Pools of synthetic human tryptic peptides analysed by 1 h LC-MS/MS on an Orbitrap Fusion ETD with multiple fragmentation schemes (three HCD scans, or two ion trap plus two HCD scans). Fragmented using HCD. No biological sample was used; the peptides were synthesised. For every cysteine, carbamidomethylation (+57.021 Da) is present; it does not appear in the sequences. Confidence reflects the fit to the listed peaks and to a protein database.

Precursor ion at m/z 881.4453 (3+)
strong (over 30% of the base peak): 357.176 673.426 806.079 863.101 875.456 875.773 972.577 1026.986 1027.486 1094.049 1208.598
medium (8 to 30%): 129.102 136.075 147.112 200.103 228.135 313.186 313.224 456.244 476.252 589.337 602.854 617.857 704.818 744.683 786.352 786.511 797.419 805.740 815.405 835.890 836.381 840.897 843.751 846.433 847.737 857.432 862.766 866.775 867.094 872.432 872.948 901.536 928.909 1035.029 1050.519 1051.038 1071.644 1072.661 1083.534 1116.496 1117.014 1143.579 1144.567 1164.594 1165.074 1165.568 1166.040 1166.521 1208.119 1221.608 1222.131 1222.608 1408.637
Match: INEVSSSDDKDAFYVADLGDILKK - 90%
Modifications: none; Molecular formula: C116H184N28O42; Theoretical neutral mass: 2641.3123 Da; Mass error: +0.7 ppm
Labelled peaks:
147.112: y1+ +K
673.426: y6+
786.511: y7+ +L
901.536: y8+ +D
972.577: y9+ +A
1071.644: y10+ +V
617.857: y11++ +Y
1050.519: y19++
1094.049: y20++ +S
1143.579: y21++ +V
1208.119: y22++ +E
805.740: y22+++
843.751: y23+++ +N
228.135: b2+ +IN
357.176: b3+ +E
456.244: b4+ +V
1408.637: b13+
704.818: b13++
786.352: b14++ +Y
835.890: b15++ +V
928.909: b17++ +AD
129.102: y1-H2O+
875.456: parent-H2O+++
875.773: parent-NH3+++
136.075: imm(Y)